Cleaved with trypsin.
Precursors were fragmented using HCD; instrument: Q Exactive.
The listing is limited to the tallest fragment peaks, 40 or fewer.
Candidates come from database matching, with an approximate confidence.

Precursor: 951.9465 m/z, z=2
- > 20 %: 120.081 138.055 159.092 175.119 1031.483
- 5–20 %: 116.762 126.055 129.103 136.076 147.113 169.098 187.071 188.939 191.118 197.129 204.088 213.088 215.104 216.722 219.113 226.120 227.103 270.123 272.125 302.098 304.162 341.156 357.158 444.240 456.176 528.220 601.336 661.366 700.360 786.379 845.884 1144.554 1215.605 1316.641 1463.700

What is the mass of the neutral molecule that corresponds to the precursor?
1901.878 Da, from (m/z − 1.00728) × 2.

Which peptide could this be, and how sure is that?
VDGEWTALPVC(cam)IEEER
Est. probability: 0.99

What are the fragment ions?
159.092 immonium W; 175.119 y1; 187.071 internal-GE; 197.129 internal-PV; 215.104 b2; 272.125 b3; 302.098 internal-DGE; 304.162 y2; 357.158 internal-PVC(cam); 1031.483 y8; 1215.605 y10; 1316.641 y11